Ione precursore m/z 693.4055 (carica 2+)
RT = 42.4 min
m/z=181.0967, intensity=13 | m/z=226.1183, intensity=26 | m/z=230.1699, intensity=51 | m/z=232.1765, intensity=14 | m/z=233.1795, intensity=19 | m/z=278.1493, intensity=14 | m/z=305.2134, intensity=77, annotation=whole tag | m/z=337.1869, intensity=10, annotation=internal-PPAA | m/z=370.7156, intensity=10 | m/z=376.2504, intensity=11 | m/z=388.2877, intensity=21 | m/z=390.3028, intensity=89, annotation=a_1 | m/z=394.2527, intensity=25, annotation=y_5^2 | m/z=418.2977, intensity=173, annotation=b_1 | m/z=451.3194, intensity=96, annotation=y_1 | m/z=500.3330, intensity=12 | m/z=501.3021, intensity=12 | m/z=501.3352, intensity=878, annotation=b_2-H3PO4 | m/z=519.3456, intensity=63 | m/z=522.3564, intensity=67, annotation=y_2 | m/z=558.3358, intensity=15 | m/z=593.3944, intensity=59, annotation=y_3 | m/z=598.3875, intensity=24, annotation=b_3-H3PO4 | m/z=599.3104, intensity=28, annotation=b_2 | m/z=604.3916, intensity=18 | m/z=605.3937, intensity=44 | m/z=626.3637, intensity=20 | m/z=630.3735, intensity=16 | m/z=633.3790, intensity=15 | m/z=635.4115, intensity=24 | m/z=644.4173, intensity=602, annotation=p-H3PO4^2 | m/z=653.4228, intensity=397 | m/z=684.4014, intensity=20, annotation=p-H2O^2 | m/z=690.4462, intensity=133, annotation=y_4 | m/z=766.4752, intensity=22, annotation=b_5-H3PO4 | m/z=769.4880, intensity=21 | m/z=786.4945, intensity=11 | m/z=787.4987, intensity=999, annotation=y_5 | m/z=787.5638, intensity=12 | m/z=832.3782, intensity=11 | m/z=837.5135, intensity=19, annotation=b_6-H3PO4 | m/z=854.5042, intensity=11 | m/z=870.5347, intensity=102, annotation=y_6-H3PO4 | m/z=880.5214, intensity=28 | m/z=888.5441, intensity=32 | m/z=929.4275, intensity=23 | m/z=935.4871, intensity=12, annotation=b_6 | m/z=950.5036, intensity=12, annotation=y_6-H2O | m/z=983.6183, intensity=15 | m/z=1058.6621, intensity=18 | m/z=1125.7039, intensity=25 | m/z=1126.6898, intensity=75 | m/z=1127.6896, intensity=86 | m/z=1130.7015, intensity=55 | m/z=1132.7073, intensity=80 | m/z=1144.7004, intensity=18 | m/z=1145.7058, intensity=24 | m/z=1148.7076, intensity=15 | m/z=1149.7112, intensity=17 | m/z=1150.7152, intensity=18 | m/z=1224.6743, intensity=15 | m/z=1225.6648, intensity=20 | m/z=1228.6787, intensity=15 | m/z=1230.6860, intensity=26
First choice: [TMTpro]-IT[Phospho]PPAAK[TMTpro] (99%)
Modified residues: a TMTpro tag on the N-terminus, phosphorylation on T2 and a TMTpro tag on K7
Theoretical neutral mass: 1384.7976 Da
Precursor error: -0.9 ppm
Bonds covered: 6 of 6
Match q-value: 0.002
Protein match: Nuclear pore complex protein Nup214 (NUP214, P35658)
Protein positions: 669-675

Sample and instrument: Organism of origin: Homo sapiens. Experimental condition: run type: fraction series; extract: Fe-NTA phosphopeptide enrichment; fraction: 13. Proteolytic enzyme: trypsin. The measurements used Orbitrap Ascend as the mass spectrometer and HCD for fragmentation.